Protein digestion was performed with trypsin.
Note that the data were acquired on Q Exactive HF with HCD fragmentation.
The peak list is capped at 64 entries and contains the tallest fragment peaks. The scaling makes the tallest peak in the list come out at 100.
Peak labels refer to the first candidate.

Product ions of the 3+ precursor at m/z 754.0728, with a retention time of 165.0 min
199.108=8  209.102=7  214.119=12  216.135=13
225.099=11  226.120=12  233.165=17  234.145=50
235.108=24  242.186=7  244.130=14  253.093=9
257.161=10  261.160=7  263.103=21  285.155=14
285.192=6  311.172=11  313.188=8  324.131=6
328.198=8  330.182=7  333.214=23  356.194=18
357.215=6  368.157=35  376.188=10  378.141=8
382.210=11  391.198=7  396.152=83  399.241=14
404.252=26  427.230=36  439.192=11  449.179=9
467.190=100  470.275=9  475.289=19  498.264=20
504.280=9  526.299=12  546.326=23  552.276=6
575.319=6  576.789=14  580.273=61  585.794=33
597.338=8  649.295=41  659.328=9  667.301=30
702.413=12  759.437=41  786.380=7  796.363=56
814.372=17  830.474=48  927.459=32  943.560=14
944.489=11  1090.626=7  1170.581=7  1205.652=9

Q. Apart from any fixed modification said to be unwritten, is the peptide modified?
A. Reportable modification: yes; acetylation on the N-terminus.

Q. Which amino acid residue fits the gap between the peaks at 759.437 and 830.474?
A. The distance between the peaks is 71.037, which fits the residue mass of alanine (A), 71.037.

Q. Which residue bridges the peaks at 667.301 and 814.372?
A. The gap equals 147.071 and corresponds to phenylalanine (F), which has a residue mass of 147.068.

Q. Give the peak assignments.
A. b4 = 467.19; b3 = 396.15; b5 = 580.27; b7-H2O = 796.36; y2 = 234.15; y10 = 830.47; b6-H2O = 649.30; y9 = 759.44; a3 = 368.16; b10^2 = 585.79; b8 = 927.46; b6 = 667.30; y4 = 404.25; int(SF) = 235.11; y3 = 333.21; y6 = 546.33; int(DF) = 263.10; y5 = 475.29; b7 = 814.37; int(FL-CO) = 233.17; y11 = 943.56; int(AGGV) = 285.16; int(KD) = 244.13; b10-H2O^2 = 576.79; y2-H2O = 216.14; int(GGV) = 214.12; y8 = 702.41; int(DH-CO) = 225.10; a4 = 439.19; int(DFL) = 376.19; int(FLKD) = 504.28; y13 = 1205.65; b11^2 = 659.33; b4-H2O = 449.18; int(DH) = 253.09; int(VAAA) = 313.19; b3-H2O = 378.14; y12 = 1090.63; int(LK) = 242.19; a7 = 786.38; int(FL) = 261.16; int(KDF) = 391.20; b10 = 1170.58; int(HA) = 209.10; int(DHA) = 324.13; int(LKD) = 357.22; a5 = 552.28

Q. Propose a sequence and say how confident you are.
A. [+42.0106]-TDHALSFLKDFLAGGVAAAVSK
Estimated confidence: firm

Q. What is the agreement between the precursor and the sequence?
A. Computed m/z 754.0706, giving +2.9 ppm error.

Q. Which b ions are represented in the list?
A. b3, b4, b5, b6, b7, b8, b10 and b11.